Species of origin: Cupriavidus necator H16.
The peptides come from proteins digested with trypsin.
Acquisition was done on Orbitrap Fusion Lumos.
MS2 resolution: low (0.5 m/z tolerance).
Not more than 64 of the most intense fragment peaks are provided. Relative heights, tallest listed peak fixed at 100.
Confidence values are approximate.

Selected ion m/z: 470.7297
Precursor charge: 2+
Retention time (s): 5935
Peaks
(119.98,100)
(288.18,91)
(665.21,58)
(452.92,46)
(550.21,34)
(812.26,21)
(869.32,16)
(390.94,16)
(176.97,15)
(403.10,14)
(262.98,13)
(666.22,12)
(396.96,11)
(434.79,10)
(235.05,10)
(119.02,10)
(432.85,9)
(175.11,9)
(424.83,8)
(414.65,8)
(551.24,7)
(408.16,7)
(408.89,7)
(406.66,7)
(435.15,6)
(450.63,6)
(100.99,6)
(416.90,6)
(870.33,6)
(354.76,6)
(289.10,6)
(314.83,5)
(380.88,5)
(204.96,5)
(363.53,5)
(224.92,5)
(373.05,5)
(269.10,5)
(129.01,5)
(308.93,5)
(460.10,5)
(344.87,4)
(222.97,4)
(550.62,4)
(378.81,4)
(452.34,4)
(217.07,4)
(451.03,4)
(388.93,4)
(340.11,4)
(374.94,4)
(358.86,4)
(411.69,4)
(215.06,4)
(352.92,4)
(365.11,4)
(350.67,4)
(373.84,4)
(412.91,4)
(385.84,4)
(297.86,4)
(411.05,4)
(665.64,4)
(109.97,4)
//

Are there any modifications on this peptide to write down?
No.

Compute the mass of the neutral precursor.
From (m/z − 1.00728) × 2 we get 939.445 Da.

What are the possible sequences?
AGFDFDIR
Certainty: 0.99

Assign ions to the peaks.
100.99  a2
119.98  Imm-F
129.01  b2
175.11  y1
288.18  y2
373.05  b4-H2O
390.94  b4
403.10  y3
435.15  y7++
550.21  y4
665.21  y5
812.26  y6
869.32  y7
870.33  y7 isotope

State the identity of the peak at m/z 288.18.
That's y2 at m/z 288.18, in other words the last 2 residues (IR), charge 1+.

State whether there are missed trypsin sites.
No.

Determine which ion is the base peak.
The identity of the m/z 119.98 peak is Imm-F: the immonium ion of phenylalanine.

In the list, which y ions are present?
y1, y2, y3, y4, y5, y6 and y7.